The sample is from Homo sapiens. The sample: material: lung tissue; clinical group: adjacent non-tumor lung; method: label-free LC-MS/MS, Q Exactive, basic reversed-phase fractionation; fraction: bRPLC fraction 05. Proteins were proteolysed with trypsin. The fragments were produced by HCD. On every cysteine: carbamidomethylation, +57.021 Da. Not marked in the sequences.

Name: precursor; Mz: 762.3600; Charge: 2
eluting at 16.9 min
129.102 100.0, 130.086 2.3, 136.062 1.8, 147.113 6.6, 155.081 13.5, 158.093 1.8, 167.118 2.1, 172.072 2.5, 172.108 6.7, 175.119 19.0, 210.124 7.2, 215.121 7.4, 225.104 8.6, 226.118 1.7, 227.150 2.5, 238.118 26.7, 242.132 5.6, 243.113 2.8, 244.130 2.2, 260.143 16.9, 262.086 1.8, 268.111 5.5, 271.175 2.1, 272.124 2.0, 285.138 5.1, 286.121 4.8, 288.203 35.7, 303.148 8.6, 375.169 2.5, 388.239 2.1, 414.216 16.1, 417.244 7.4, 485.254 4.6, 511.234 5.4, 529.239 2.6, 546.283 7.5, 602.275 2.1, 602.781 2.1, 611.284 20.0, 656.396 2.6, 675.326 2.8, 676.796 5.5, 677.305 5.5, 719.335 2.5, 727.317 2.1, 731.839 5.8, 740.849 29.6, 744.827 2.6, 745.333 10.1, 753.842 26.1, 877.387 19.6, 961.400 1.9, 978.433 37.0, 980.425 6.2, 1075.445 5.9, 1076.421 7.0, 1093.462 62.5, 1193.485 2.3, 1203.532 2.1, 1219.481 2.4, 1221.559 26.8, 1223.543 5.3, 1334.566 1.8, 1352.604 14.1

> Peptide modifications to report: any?
Yes. Modification entry: carbamylation on the N-terminus.

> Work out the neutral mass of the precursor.
The m/z less the proton mass (1.00728), all multiplied by 2, is 1522.705 Da.

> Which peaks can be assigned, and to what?
175.119 = y1 | 288.203 = y2 | 417.244 = y3 | 546.283 = y4 | 675.326 = y5 | 877.387 = y7 | 1093.462 = y9 | 1221.559 = y10 | 611.284 = y10(2+) | 1352.604 = y11 | 676.796 = y11(2+) | 172.108 = b1 | 303.148 = b2 | 158.093 = y1-NH3 | 271.175 = y2-NH3 | 1075.445 = y9-H2O | 602.275 = y10-H2O(2+) | 285.138 = b2-H2O | 286.121 = b2-NH3 | 414.216 = b3-NH3 | 529.239 = b4-NH3 | 961.400 = b8-NH3 | 1219.481 = b10-NH3 | 753.842 = precursor-NH3(2+) | 244.130 = int KD | 260.143 = int MK | 375.169 = int MKD | 602.781 = y10-H2O(2+) M+1

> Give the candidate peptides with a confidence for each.
[+43.0058]-KMKDTDSEEEIR
Probability correct: 0.90

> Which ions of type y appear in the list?
y1, y2, y3, y4, y5, y7, y9, y10 and y11.

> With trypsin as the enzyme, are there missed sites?
The chain stayed uncut after K1 and K3, which makes 2.